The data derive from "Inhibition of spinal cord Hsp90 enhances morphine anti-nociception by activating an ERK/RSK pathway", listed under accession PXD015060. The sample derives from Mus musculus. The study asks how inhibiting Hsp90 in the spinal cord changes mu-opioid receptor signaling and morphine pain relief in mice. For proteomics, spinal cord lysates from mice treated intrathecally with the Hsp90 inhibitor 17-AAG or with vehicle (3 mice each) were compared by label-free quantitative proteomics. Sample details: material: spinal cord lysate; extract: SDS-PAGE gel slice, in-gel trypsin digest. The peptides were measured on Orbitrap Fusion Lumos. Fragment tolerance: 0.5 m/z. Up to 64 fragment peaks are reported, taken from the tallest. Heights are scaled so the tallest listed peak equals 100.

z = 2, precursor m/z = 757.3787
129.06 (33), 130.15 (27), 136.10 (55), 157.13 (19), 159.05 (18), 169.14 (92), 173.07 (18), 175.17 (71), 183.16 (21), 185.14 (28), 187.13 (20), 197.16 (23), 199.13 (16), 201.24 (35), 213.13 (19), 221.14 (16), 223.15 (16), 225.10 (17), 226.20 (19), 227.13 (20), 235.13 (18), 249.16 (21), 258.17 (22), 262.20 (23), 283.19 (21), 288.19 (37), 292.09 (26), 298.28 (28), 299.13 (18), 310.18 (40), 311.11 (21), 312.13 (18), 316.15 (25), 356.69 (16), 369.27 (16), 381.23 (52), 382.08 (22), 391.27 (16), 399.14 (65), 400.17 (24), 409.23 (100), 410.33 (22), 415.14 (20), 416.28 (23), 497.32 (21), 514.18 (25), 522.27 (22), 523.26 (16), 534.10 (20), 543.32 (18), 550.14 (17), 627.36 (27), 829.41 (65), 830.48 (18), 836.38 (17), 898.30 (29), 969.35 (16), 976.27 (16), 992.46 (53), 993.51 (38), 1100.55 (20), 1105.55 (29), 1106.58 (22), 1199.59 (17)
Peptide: [-17.0265]-QTPVLYAMLDHSR, confident
Molecular formula: C67H104N18O20S
Calculated mass: 1512.7395 Da
Error: +2.2 ppm
Intensity explained: 48%
Backbone bonds with an ion: 10 of 12
Protein match: Myelin protein P0 (Mpz, P27573)
Residues: 215-227
Taxon: Mus musculus
Order taken from the database: Q1-T2, A7-M8
Peaks accounted for: 136.10: imm(Y), 157.13: y1-H2O, 175.17: y1, 185.14: a2, 213.13: b2, 262.20: y2, 292.09: b3-H2O, 310.18: b3, 381.23: a4 or y3-H2O, 391.27: b4-H2O, 399.14: y3, 400.17: y3 isotope, 409.23: b4, 410.33: b4 isotope, 514.18: y4, 522.27: b5, 627.36: y5, 829.41: y7, 830.48: y7 isotope, 992.46: y8, 993.51: y8 isotope, 1105.55: y9, 1106.58: y9 isotope